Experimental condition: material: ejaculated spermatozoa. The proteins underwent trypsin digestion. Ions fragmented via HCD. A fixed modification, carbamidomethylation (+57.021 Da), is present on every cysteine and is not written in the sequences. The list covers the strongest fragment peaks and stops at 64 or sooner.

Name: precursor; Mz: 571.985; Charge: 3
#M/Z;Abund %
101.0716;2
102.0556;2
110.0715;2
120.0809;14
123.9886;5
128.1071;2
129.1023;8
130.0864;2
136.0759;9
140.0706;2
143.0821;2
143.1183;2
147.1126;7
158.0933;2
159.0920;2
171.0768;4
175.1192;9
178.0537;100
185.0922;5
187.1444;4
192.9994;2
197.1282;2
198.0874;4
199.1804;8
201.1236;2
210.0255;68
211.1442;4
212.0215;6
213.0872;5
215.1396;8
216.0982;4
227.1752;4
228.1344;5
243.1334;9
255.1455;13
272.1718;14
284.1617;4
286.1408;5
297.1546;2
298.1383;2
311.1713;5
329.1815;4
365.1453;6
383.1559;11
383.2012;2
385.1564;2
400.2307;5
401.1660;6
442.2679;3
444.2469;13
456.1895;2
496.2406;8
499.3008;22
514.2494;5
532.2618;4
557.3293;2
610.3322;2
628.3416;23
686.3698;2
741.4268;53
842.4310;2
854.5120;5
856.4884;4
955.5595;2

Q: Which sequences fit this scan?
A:
- ETSTLINTILEVQPR, 99%

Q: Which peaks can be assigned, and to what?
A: 175.1192 = y1 | 272.1718 = y2 | 400.2307 = y3 | 499.3008 = y4 | 628.3416 = y5 | 741.4268 = y6 | 854.5120 = y7 | 955.5595 = y8 | 532.2618 = b5 | 158.0933 = y1-NH3 | 255.1455 = y2-NH3 | 383.2012 = y3-NH3 | 610.3322 = y5-H2O | 213.0872 = b2-H2O | 401.1660 = b4-H2O | 514.2494 = b5-H2O | 842.4310 = b8-H2O | 102.0556 = a1 | 311.1713 = internal INT-H2O | 329.1815 = internal INT | 442.2679 = internal TLIN | 101.0716 = immonium Q

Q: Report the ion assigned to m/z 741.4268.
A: The ion at m/z 741.4268 is y6, corresponding to the last 6 residues (LEVQPR), charge 1+.

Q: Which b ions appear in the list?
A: b5.

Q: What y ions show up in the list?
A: y1, y2, y3, y4, y5, y6, y7 and y8.

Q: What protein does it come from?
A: Dynein axonemal heavy chain 6 (DNAH6, Q9C0G6), residues 3830 to 3844.